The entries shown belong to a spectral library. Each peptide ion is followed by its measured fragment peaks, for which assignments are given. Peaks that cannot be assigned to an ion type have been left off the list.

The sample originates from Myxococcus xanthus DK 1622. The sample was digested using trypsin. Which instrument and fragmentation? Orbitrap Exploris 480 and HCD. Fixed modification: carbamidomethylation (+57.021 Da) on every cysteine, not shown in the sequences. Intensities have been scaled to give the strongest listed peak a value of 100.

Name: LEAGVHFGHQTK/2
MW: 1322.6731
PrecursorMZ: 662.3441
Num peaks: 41
258.108 5 int. EAG
314.171 11 b3
357.177 8 int. EAGV
358.210 11 y3-H2O
365.194 5 int. AGVH
371.193 18 b4
376.220 14 y3
419.209 4 y7-NH3++
427.717 31 y7++
477.252 8 y8++
505.763 25 y9++
513.282 10 y4
532.276 12 y10-H2O++
532.770 9 y10-NH3++
538.767 17 b10++
541.281 100 y10++
570.300 35 y5
579.328 10 a6
580.284 9 b11-H2O++
589.292 20 b11++
596.798 14 y11-H2O++
605.803 29 y11++
607.323 20 b6
653.338 39 precursor-H2O++
699.358 4 y6-H2O
717.368 45 y6
736.373 4 b7-H2O
754.388 14 b7
811.414 7 b8
836.415 9 y7-H2O
854.428 80 y7
920.472 8 a9
948.471 21 b9
953.489 11 y8
1010.510 27 y9
1063.553 4 y10-H2O
1064.522 4 y10-NH3
1076.527 20 b10
1081.556 47 y10
1177.574 5 b11
1210.603 6 y11
Estimated confidence: very high

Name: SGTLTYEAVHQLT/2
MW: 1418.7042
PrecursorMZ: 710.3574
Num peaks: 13
341.182 28 b4-H2O
359.194 23 b4
442.229 33 b5-H2O
460.236 38 b5
498.268 56 y4
585.275 28 b11-H2O++
668.366 25 y6
701.353 41 precursor-H2O++
797.414 29 y7
823.396 16 b8
942.459 59 y8-H2O
960.475 100 y8
1061.526 77 y9
Estimated confidence: very high

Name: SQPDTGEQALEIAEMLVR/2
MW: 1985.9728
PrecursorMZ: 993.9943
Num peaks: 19
314.135 13 int. PDT
387.270 7 y3
500.199 11 int. PDTGE
518.311 8 y4
628.255 7 int. PDTGEQ
647.357 10 y5
718.395 20 y6
831.478 17 y7
877.445 15 y16-H2O++
877.944 20 y16-NH3++
886.451 100 y16++
960.514 22 y8
985.497 7 precursor-NH3++
1073.604 25 y9
1144.648 21 y10
1272.708 18 y11
1458.761 15 y13
1559.798 12 y14
1771.915 20 y16
Estimated confidence: very high

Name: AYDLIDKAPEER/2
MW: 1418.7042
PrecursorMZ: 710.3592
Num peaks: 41
279.098 6 int. YD
287.134 1 y2-NH3
304.161 34 y2
342.204 6 int. DLI
350.135 99 b3
357.213 2 int. IDK
365.197 2 y6++
392.181 4 int. YDL
422.714 4 y7++
428.249 2 int. IDKA
433.204 1 y3
435.224 17 a4
457.232 3 int. DLID
463.219 43 b4
479.254 11 y8++
513.232 2 y4-NH3
530.256 46 y4
535.796 27 y9++
548.308 6 a5
558.295 1 b5-H2O
576.303 12 b5
593.309 31 y10++
601.294 46 y5
674.841 12 y11++
691.332 7 b6
701.354 8 precursor-H2O++
729.389 47 y6
819.431 4 b7
826.407 2 y7-H2O
827.387 4 y7-NH3
844.416 100 y7
872.448 5 b8-H2O
890.463 19 b8
940.467 2 y8-NH3
957.501 52 y8
1070.583 9 y9
1116.554 10 b10
1167.607 1 y10-H2O
1168.582 1 y10-NH3
1185.612 18 y10
1245.605 3 b11
Estimated confidence: very high